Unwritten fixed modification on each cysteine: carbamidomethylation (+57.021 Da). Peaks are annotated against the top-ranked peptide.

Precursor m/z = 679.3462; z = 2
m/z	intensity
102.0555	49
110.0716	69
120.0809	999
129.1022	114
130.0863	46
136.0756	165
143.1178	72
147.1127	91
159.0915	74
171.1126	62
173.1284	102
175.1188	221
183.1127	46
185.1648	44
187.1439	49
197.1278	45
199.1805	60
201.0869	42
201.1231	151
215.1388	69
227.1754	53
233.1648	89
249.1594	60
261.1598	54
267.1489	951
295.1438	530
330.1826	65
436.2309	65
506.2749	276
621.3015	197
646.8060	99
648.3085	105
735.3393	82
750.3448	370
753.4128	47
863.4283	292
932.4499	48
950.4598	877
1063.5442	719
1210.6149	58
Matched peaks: 175.12 y1 | 506.27 y4 | 621.30 y5 | 750.34 y6 | 863.43 y7 | 950.46 y8 | 1063.54 y9 | 1210.61 y10 | 295.14 b2 | 932.45 y8-H2O | 267.15 a2 | 173.13 internal LS-CO | 183.11 internal LS-H2O | 201.12 internal LS | 233.16 internal FL-CO | 261.16 internal FL | 102.06 immonium E | 120.08 immonium F
Best match: FFLSLEDSLMR
Assignment confidence: 99%
Mods: none; Elemental formula: C62H96N14O18S; Calculated mass: 1356.6748 Da; Precursor error: +2.3 ppm; Residues the ladder does not order: S8-M10

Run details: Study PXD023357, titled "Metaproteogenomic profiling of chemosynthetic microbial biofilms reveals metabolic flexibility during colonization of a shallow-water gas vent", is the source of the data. Conditions of this sample: organism: microbial mat metagenome (Epsilon- and Gammaproteobacteria); material: filamentous microbial biofilm; setting: shallow-water marine gas vent, about 3 m depth; extract: total protein, Laemmli buffer and urea, in-gel trypsin digest; method: label-free nanoLC-MS/MS, C18, Q Exactive HF, data-dependent acquisition. The digesting enzyme was trypsin.